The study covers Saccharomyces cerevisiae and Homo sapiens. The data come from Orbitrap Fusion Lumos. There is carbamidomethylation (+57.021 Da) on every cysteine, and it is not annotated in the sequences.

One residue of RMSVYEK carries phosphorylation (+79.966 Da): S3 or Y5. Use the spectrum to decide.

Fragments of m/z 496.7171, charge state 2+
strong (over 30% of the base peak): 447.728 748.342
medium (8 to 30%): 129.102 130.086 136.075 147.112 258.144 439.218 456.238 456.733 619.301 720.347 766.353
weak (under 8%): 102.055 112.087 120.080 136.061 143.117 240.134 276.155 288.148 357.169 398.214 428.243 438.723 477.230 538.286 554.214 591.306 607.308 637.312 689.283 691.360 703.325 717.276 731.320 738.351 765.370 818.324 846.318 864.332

The peptide is RMS[Phospho]VYEK, with the modification on S3. S3 accounts for y3 at 439.218, y4 at 538.286 and b4 at 554.214, which Y5 cannot do.

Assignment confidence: very strong
Annotation: parent-98^2+ (447.728), b6-98 (748.342), y1 (147.112), b5-98 (619.301), y1-18 (129.102), b4-98 (456.238), y1-17 (130.086), y2-18 (258.144), immonium Y (136.075), y3 (439.218), b6 (846.318), b5 (717.276), b3-98 (357.169), y2 (276.155), immonium E (102.055), b2 (288.148), a5 (689.283), y4 (538.286), y6-98 (738.351), y5-98 (607.308), a6 (818.324), immonium R-17 (112.087), b4 (554.214)